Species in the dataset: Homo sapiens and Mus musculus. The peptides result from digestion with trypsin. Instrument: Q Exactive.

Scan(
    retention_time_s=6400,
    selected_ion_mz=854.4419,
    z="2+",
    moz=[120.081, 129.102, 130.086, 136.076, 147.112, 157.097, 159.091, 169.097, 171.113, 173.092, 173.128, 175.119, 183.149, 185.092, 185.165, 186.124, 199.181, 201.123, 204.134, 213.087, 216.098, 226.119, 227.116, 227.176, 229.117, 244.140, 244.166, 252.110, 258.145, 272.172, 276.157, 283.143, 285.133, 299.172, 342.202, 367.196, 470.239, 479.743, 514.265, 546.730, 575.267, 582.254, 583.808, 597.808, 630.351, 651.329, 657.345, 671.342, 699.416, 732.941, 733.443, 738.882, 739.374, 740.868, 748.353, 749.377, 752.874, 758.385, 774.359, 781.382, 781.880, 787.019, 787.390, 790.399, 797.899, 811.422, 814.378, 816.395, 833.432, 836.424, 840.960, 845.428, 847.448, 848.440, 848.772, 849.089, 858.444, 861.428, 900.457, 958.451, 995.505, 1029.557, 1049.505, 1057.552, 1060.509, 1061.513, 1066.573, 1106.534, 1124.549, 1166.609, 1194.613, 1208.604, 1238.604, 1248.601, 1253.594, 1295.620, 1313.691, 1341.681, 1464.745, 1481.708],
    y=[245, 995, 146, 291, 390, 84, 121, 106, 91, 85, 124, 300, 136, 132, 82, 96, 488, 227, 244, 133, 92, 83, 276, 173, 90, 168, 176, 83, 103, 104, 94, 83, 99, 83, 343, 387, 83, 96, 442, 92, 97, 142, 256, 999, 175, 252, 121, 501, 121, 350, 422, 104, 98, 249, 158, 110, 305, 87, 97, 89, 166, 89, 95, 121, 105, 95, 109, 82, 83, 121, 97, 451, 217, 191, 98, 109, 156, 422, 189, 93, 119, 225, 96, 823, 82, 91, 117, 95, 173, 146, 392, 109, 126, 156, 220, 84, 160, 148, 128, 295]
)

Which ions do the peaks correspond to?
* 147.112 = y1
* 204.134 = y2
* 367.196 = y3
* 514.265 = y4
* 651.329 = y5
* 847.448 = y7
* 1464.745 = y12
* 244.140 = b2
* 470.239 = b4
* 748.353 = b6
* 861.428 = b7
* 479.743 = b8++
* 1057.552 = b9
* 1194.613 = b10
* 597.808 = b10++
* 1341.681 = b11
* 671.342 = b11++
* 752.874 = b12++
* 781.382 = b13++
* 129.102 = y1-H2O
* 130.086 = y1-NH3
* 186.124 = y2-H2O
* 227.116 = b2-NH3
* 833.432 = a7
* 1029.557 = a9
* 1166.609 = a10
* 1313.691 = a11
* 845.428 = p-H2O++
* 120.081 = Imm-F
* 136.076 = Imm-Y
* 781.880 = b13++ iso1

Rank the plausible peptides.
SRPEFMLPVHFYGK
Confidence in the match: 0.99

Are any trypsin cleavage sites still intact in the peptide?
No missed sites.

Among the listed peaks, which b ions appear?
b2, b4, b6, b7, b8, b9, b10, b11, b12 and b13.